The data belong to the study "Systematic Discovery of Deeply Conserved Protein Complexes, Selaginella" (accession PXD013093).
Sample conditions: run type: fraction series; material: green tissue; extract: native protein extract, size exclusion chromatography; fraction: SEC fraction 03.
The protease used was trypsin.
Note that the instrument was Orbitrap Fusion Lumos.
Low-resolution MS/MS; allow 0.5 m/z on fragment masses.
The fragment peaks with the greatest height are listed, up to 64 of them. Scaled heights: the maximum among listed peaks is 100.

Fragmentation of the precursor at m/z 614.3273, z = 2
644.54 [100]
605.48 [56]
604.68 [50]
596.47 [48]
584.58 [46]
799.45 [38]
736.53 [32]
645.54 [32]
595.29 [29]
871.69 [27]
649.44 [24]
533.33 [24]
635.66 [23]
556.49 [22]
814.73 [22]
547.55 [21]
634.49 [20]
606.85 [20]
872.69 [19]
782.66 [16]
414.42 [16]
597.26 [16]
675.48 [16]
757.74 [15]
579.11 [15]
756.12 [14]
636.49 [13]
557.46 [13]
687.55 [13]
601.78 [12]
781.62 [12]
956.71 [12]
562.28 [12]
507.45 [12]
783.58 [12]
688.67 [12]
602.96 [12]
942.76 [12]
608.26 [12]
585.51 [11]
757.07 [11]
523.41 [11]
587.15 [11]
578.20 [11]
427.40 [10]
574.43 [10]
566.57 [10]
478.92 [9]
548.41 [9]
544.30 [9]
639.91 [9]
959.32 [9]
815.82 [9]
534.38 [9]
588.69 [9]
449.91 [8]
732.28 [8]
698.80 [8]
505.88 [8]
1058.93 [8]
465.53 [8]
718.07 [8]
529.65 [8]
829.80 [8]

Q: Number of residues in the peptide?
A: Residue count: 12.

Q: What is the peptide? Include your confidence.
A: VADAGGLPQFPR
Est. probability: 99%

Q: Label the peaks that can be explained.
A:
644.54,y5
605.48,p-H2O++
584.58,b7
645.54,y5 isotope
871.69,y8
814.73,y7
547.55,y4
872.69,y8 isotope
414.42,b5
757.74,y6
956.71,b10
942.76,y9
585.51,b7 isotope
548.41,y4 isotope
815.82,y7 isotope

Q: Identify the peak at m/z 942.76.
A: The annotation at m/z 942.76 is y9, which stands for the last 9 residues (AGGLPQFPR), charge 1+.